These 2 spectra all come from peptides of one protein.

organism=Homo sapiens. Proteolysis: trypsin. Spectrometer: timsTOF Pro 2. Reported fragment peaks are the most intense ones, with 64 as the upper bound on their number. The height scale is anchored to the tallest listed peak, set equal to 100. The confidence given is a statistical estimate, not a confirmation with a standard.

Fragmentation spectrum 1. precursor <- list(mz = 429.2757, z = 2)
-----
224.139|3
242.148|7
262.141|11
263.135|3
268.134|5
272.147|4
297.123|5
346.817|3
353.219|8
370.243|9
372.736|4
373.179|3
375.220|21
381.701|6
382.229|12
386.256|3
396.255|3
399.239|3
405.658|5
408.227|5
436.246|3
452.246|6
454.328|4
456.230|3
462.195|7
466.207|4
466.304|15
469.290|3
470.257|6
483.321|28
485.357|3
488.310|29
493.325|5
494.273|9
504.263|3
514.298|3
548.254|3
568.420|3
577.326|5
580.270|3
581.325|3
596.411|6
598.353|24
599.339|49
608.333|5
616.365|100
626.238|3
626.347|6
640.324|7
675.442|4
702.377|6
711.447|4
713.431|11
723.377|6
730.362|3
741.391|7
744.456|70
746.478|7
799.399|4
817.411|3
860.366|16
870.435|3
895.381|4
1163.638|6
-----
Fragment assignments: 242.15 = internal QL | 262.14 = y2 | 353.22 = b3-NH3 | 370.24 = b3 | 372.74 = y6++ | 375.22 = y3 | 466.30 = b4-NH3 | 470.26 = internal QLID | 483.32 = b4 | 488.31 = y4 | 568.42 = a5 | 596.41 = b5 | 598.35 = y5-H2O | 599.34 = y5-NH3 | 616.37 = y5 | 711.45 = b6 | 744.46 = y6
Potential peptides:
1. LKQLIDK	99%

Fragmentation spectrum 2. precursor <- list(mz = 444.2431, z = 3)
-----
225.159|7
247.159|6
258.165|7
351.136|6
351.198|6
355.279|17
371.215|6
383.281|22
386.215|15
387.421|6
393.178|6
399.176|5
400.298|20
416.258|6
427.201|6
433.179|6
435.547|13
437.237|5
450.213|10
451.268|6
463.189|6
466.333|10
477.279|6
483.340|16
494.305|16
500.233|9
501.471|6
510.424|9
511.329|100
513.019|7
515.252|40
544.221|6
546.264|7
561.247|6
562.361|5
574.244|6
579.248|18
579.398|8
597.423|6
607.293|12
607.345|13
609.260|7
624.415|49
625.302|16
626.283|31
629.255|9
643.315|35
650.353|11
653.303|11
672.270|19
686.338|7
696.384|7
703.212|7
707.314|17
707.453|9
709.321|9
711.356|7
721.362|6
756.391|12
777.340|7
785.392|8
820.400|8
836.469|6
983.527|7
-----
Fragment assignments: 355.28 = a3 | 383.28 = b3 | 386.22 = y3-CH4SO | 433.18 = y3-NH3 | 450.21 = y3 | 483.34 = a4 | 494.31 = b4-NH3 | 511.33 = b4 | 561.25 = y4-H2O | 579.25 = y4 | 624.42 = b5 | 643.32 = y5-CH4SO | 707.31 = y5 | 820.40 = y6
Potential peptides:
1. RLLQLQEQM[+15.9949]R	99%

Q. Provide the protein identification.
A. Desmoplakin (DSP, P15924).